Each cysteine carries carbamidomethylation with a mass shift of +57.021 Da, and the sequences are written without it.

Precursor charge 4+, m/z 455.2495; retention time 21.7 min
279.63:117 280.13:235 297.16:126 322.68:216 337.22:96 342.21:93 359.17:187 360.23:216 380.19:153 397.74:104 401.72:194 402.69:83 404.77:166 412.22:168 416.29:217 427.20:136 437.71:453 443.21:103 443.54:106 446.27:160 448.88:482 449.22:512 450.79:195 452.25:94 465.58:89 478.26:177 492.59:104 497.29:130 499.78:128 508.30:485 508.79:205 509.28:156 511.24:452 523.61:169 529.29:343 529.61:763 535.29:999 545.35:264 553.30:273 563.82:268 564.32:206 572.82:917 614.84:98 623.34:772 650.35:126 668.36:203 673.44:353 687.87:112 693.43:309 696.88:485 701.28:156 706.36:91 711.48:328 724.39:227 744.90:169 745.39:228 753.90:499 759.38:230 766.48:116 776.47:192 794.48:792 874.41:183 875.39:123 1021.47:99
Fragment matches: 337.22: y5^2, 359.17: internal PNF, 401.72: y13^4, 416.29: y3, 450.79: y7^2, 508.30: y8^2, 535.29: y13^3, 563.82: y9-H2O^2, 572.82: y9^2, 623.34: y10^2, 673.44: y5, 687.87: y11-H2O^2, 696.88: y11^2, 744.90: y12-H2O^2, 745.39: y12-NH3^2, 753.90: y12^2
Best hit: TLPNFTEDNIKELRK
Probability correct: 0.99
Competing matches: none close
Chemical formula: C80H132N22O26
Calculated monoisotopic mass: 1816.9683 Da
Intensity explained: 37%
Backbone bonds with an ion: 9 of 14
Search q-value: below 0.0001
Protein match: PrkA protein (prkA, Q1D060)
Species: Myxococcus xanthus
Precursor neutral mass: 1816.969 Da
Order not fixed by the main ion series: T1-L2, N9-I10, K11-E12, L13-K15
Apparently also in the isolation window: QNVFDDFHAAAK/3 at m/z 454.89, with 360.23: y4, 497.29: y5, 759.38: y7, 874.41: y8, 1021.47: y9

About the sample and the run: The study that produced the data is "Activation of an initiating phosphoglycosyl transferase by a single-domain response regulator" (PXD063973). Sample organism: Myxococcus xanthus DK 1622. Recorded for this sample: strain: DK1622 background; material: cells. Proteins were cut into peptides with trypsin. Fragmentation: HCD; instrument: Orbitrap Exploris 480.